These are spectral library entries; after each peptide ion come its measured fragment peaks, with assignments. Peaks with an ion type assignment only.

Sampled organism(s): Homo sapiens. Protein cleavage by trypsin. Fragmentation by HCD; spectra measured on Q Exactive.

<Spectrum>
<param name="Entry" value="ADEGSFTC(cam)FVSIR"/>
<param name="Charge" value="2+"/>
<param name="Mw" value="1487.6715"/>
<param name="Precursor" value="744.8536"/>
<x>120.08 159.08 175.12 187.07 375.24 621.38 781.41 882.46 1029.53 1173.59</x>
<y>413 236 420 581 511 289 580 1000 741 597</y>
<assignment>"immonium F" "a2" "y1" "b2" "y3" "y5" "y6" "y7" "y8" "y10"</assignment>
</Spectrum>
Probability correct: 0.99

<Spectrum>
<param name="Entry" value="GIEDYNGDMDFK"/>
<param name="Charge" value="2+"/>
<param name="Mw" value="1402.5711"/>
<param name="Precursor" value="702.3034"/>
<x>102.06 104.05 120.08 129.10 130.09 136.08 143.12 147.12 171.11 294.19 409.22 540.25 712.31 826.35 989.42 1104.46 1233.49</x>
<y>164 79 210 653 223 575 1000 410 486 271 105 146 227 232 174 193 192</y>
<assignment>"immonium E" "immonium M" "immonium F" "y1-H2O" "y1-NH3" "immonium Y" "a2" "y1" "b2" "y2" "y3" "y4" "y6" "y7" "y8" "y9" "y10"</assignment>
</Spectrum>
Probability correct: 0.99

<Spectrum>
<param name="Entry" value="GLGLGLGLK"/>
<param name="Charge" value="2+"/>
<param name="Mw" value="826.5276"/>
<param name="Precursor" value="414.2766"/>
<x>84.08 86.10 129.10 130.09 143.12 147.11 171.11 228.14 260.20 317.22 398.24 405.27 430.31 487.33 600.42 657.44</x>
<y>83 1000 136 51 974 126 236 123 54 96 30 32 30 119 40 401</y>
<assignment>"immonium K-NH3" "immonium L/I" "y1-H2O" "y1-NH3" "a2" "y1" "b2" "b3" "y2" "y3" "b5" "p-H2O^2+" "y4" "y5" "y6" "y7"</assignment>
</Spectrum>
Probability correct: 0.99

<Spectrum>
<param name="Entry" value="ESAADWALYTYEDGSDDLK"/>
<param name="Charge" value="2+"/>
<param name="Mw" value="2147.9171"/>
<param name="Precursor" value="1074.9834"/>
<x>159.10 199.07 229.12 258.11 260.20 270.11 288.12 341.15 375.22 456.17 474.19 577.29 634.31 642.26 660.28 713.30 731.31 749.33 844.40 878.39 1041.44 1124.49 1142.50 1305.56 1418.64 1489.68 1675.75 1790.78 1791.78</x>
<y>174 101 83 151 152 226 132 154 74 283 153 74 453 223 137 231 270 260 93 229 373 89 786 1000 721 611 175 124 149</y>
<assignment>"immonium W" "b2-H2O" "internal DL" "internal AAD" "y2" "b3-H2O" "b3" "b4-H2O" "y3" "b5-H2O" "b5" "y5" "y6" "b6-H2O" "b6" "b7-H2O" "b7" "y7" "b8" "y8" "y9" "y10-H2O" "y10" "y11" "y12" "y13" "y14" "y15" "y15 iso1"</assignment>
</Spectrum>
Probability correct: 0.99

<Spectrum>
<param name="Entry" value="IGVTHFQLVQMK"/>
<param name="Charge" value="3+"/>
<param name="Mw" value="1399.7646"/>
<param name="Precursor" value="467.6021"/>
<x>101.07 104.05 110.07 120.08 129.10 130.09 143.12 147.11 171.12 258.15 278.16 395.21 406.22 505.28 515.79 566.31 635.85 644.35 746.43 783.42 893.51 1030.55</x>
<y>255 221 399 718 676 353 189 749 395 360 324 162 154 178 370 229 128 1000 233 199 459 160</y>
<assignment>"immonium Q" "immonium M" "immonium H" "immonium F" "y1-H2O" "y1-NH3" "a2" "y1" "b2" "internal GVT" "y2" "internal GVTH" "y3" "y4" "y8^2+" "y9^2+" "y11-NH3^2+" "y11^2+" "y6" "b7" "y7" "y8"</assignment>
</Spectrum>
Probability correct: 0.99